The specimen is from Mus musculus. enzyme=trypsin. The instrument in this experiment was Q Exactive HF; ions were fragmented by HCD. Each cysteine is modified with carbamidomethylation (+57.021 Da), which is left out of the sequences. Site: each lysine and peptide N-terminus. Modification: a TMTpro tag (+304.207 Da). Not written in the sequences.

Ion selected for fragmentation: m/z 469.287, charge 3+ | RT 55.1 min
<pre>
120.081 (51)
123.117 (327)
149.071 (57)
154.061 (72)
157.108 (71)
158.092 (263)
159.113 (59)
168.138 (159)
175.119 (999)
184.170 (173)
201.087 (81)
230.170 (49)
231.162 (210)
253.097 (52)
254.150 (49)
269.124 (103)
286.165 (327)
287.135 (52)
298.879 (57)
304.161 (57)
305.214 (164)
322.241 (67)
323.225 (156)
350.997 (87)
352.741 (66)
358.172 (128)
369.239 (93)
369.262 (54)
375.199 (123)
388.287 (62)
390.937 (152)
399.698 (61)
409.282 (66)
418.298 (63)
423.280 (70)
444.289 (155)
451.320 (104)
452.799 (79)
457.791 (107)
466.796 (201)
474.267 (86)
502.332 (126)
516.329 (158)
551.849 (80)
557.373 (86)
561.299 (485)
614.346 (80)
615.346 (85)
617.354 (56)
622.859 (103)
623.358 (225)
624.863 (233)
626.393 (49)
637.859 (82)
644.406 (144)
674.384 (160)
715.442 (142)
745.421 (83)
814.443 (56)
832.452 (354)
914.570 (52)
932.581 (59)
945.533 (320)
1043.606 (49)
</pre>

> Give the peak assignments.
157.108 (y1-H2O) | 158.092 (y1-NH3) | 175.119 (y1) | 201.087 (int. AE) | 231.162 (b1^2) | 287.135 (y2-NH3) | 304.161 (y2) | 305.214 (tag ion) | 358.172 (y3-NH3) | 375.199 (y3) | 423.280 (b5^2) | 457.791 (b6-H2O^2) | 466.796 (b6^2) | 474.267 (y4) | 516.329 (b7^2) | 551.849 (b8^2) | 557.373 (b2-NH3) | 561.299 (y5) | 644.406 (b3-NH3) | 674.384 (y6) | 715.442 (b4-NH3) | 745.421 (y7) | 814.443 (y8-H2O) | 832.452 (y8) | 914.570 (b6-H2O) | 932.581 (b6) | 945.533 (y9)

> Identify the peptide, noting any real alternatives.
  RISAISVAER, probability 99%

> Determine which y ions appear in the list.
y1, y2, y3, y4, y5, y6, y7, y8 and y9.

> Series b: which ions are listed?
b1, b5, b6, b7 and b8.